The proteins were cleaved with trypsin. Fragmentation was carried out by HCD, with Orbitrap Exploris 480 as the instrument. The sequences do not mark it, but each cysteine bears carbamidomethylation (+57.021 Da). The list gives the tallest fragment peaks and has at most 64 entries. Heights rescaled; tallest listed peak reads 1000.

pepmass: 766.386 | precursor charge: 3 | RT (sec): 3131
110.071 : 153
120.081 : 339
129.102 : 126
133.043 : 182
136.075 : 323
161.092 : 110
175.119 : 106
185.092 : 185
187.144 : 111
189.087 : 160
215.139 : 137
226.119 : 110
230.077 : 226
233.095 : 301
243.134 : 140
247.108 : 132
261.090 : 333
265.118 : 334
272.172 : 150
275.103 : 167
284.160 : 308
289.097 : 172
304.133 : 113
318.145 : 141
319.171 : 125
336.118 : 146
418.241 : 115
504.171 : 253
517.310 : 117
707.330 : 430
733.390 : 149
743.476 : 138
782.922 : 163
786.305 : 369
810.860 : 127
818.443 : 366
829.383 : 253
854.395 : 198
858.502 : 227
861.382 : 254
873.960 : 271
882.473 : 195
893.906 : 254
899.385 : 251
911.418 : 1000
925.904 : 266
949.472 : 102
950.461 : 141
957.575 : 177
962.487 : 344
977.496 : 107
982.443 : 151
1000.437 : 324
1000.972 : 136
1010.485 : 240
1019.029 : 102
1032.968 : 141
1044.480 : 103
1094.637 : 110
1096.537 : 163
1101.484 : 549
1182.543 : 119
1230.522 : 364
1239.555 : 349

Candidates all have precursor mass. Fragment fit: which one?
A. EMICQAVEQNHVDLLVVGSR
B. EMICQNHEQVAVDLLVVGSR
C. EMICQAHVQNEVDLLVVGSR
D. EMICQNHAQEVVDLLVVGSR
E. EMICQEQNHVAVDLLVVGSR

Option A: EMICQAVEQNHVDLLVVGSR. Matched b and y ion counts: 15 for A, 12 for B, 13 for C, 12 for D and 12 for E.

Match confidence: 99%
Explained peaks:
110.071,immonium H
133.043,immonium C(cam)
175.119,y1+
233.095,a2+
261.090,b2+
319.171,y3+
418.241,y4+
517.310,y5+
733.390,y13++
743.476,y7+
782.922,y14++
818.443,y15++
858.502,y8+
873.960,y16-NH3++
882.473,y16++
957.575,y9+
962.487,y17++
1019.029,y18++
1094.637,y10+